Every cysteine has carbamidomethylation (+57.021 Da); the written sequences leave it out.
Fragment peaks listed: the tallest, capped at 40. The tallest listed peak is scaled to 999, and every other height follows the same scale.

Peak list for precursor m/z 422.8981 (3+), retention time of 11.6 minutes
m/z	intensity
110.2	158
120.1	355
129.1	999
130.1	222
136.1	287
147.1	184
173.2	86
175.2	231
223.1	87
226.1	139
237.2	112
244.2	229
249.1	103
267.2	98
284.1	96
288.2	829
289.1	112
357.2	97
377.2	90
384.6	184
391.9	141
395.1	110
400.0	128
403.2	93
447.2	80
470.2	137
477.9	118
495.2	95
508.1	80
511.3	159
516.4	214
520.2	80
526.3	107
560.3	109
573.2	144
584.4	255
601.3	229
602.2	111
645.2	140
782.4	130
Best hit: VKEQHELDLR
Match probability: 0.99
Other candidates: none in contention
Formula: C54H91N17O18 | Backbone bonds with an ion: 9 of 9
Marked peaks: y2 (288.2), y9^2 (584.4), y1 (175.2), y4 (516.4), imm H (110.2), y6^2 (391.9), y5 (645.2), y6 (782.4), b3 (357.2), y3 (403.2), y8^2 (520.2)

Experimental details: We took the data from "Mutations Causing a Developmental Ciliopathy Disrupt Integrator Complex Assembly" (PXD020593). The study covers Drosophila melanogaster and Homo sapiens. Sample details: strain: S2. Protein cleavage by trypsin. Acquired on Orbitrap Fusion. Low-resolution MS/MS; allow 0.5 m/z on fragment masses.